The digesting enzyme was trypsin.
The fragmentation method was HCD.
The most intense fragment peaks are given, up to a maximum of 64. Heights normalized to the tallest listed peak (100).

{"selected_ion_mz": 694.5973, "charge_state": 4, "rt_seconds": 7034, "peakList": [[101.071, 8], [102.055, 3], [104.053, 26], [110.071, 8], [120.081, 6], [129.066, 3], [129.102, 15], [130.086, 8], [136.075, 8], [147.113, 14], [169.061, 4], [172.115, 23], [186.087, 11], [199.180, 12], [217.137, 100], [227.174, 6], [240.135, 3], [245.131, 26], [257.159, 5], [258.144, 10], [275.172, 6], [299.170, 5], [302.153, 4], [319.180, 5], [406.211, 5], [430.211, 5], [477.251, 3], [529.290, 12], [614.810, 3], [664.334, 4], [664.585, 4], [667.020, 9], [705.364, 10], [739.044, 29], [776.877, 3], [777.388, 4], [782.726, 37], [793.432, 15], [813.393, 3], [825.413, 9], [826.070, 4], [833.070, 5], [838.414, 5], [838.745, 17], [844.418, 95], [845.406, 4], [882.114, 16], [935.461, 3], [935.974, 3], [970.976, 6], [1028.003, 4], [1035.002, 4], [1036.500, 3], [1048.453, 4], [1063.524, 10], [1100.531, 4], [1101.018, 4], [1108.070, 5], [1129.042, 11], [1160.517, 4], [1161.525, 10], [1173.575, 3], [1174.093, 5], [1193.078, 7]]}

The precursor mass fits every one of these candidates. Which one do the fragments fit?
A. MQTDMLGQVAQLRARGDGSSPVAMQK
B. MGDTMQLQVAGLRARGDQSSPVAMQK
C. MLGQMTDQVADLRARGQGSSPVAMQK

It is C, MLGQMTDQVADLRARGQGSSPVAMQK. Matched b and y ion counts: 7 for A, 7 for B and 19 for C.

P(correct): 99%
Marked peaks: 101.071 imm(Q) | 104.053 imm(M) | 129.102 y1-H2O | 130.086 y1-NH3 | 147.113 y1 | 186.087 int. GQ | 217.137 a2 | 245.131 b2 | 257.159 y2-H2O | 258.144 y2-NH3 | 275.172 y2 | 299.170 int. LGQ | 302.153 b3 | 406.211 y3 | 430.211 b4 | 477.251 y4 | 529.290 y15+++ | 614.810 y12-NH3++ | 667.020 y19+++ | 705.364 y20+++ | 739.044 y21+++ | 782.726 y22+++ | 793.432 y15++ | 825.413 y23+++ | 844.418 y24+++ | 882.114 y25+++ | 1100.531 b21++ | 1108.070 y21++ | 1173.575 y22++